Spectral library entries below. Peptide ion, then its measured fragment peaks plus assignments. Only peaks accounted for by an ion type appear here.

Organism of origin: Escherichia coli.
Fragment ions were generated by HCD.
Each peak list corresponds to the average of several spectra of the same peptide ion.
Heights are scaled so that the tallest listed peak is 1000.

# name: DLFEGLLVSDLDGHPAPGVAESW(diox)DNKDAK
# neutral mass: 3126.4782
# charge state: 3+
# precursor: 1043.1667
• Masse 218.151 Int. 209 = y2
• Masse 229.118 Int. 804 = b2
• Masse 277.119 Int. 455 = FE internal
• Masse 334.140 Int. 367 = FEG internal
• Masse 376.186 Int. 401 = b3
• Masse 562.252 Int. 387 = b5
• Masse 575.317 Int. 374 = y5
• Masse 647.343 Int. 268 = a6
• Masse 675.336 Int. 494 = b6
• Masse 724.838 Int. 223 = y13++
• Masse 788.421 Int. 308 = b7
• Masse 905.924 Int. 393 = y17++
• Masse 995.452 Int. 238 = y8
• Masse 1019.980 Int. 250 = y19++
• Masse 1077.495 Int. 276 = y20++
• Masse 1121.014 Int. 1000 = y21++
• Masse 1161.549 Int. 224 = y22-H2O++
• Masse 1170.547 Int. 885 = y22++
• Masse 1195.523 Int. 266 = y10
• Masse 1227.089 Int. 703 = y23++
• Masse 1274.634 Int. 212 = y24-H2O++
• Masse 1283.639 Int. 259 = y24++
• Masse 1312.143 Int. 542 = y25++
• Masse 1376.666 Int. 243 = y26++
• Masse 1448.670 Int. 600 = y13
• Masse 1616.760 Int. 972 = y15
Confidence in the match: near certain, 99%

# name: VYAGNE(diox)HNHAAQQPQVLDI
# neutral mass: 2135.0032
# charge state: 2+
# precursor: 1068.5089
• Masse 213.160 Int. 95 = VL internal
• Masse 229.118 Int. 137 = y2-H2O
• Masse 235.144 Int. 306 = a2
• Masse 247.129 Int. 161 = y2
• Masse 263.138 Int. 234 = b2
• Masse 325.186 Int. 1000 = PQV internal
• Masse 328.190 Int. 87 = VLD internal
• Masse 438.272 Int. 305 = PQVL internal
• Masse 684.392 Int. 694 = y6
• Masse 718.305 Int. 78 = b13-NH3++
• Masse 726.815 Int. 186 = b13++
• Masse 775.340 Int. 87 = b14++
• Masse 794.447 Int. 82 = y7-H2O
• Masse 830.862 Int. 82 = b15-NH3++
• Masse 839.370 Int. 150 = b15++
• Masse 888.903 Int. 102 = b16++
• Masse 1054.431 Int. 88 = b9
• Masse 1125.470 Int. 145 = b10
• Masse 1196.508 Int. 265 = b11
• Masse 1324.565 Int. 397 = b12
• Masse 1424.635 Int. 81 = a13
• Masse 1434.612 Int. 179 = b13-H2O
• Masse 1435.604 Int. 265 = b13-NH3
• Masse 1452.624 Int. 892 = b13
Confidence in the match: near certain, 99%

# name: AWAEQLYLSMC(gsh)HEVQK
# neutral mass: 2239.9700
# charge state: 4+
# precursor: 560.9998
• Masse 159.092 Int. 528 = Imm-W
• Masse 230.131 Int. 1000 = a2
• Masse 258.124 Int. 967 = b2
• Masse 275.173 Int. 290 = y2
• Masse 329.148 Int. 594 = AEQ internal
• Masse 374.242 Int. 248 = y3
• Masse 458.204 Int. 283 = b4
• Masse 503.276 Int. 280 = y4
• Masse 569.231 Int. 795 = b5-NH3
• Masse 586.262 Int. 350 = b5
• Masse 633.752 Int. 294 = y8++
• Masse 640.341 Int. 325 = y5
• Masse 690.296 Int. 236 = y9++
• Masse 699.350 Int. 277 = b6
• Masse 1266.510 Int. 295 = y8
Confidence in the match: near certain, 99%